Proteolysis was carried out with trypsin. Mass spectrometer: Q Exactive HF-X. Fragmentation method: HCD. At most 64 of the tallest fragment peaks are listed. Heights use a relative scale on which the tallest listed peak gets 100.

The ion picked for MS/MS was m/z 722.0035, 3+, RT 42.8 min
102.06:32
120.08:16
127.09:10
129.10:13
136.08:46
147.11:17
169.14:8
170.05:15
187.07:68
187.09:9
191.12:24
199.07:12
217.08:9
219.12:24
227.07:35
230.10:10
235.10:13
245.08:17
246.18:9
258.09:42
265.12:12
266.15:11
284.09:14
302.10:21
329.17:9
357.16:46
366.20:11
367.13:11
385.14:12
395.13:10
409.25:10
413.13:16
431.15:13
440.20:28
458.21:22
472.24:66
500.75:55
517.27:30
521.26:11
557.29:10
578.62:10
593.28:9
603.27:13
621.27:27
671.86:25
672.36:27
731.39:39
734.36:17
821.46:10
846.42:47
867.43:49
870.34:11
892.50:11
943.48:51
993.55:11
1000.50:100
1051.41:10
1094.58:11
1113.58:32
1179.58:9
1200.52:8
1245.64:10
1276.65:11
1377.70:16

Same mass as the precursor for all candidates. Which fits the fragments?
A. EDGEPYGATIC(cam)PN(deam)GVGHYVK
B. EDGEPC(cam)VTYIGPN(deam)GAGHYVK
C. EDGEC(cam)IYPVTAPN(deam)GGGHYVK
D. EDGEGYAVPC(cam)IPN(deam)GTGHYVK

B
b and y ions matched: 7 for A, 19 for B, 9 for C and 7 for D.

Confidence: 99%
Explained peaks: y10 at 1000.50, internal GE at 187.07, y9++ at 472.24, y10++ at 500.75, y9 at 943.48, y16++ at 867.43, y8 at 846.42, imm(Y) at 136.08, internal PC(cam)V at 357.16, internal PC(cam) at 258.09, y7 at 731.39, b2-H2O at 227.07, a1 at 102.06, y11 at 1113.58, internal PC(cam)VT at 458.21, b3 at 302.10, b2 at 245.08, y1 at 147.11, internal PC(cam)VTYI at 734.36, y13 at 1377.70, b4-H2O at 413.13, b3-H2O at 284.09, y1-H2O at 129.10, b4 at 431.15, internal TY at 265.12, y12 at 1276.65, y7++ at 366.20, b8-H2O at 870.34, y3 at 409.25, y11++ at 557.29, b9 at 1051.41, internal PC(cam)-CO at 230.10, a2 at 217.08, y2 at 246.18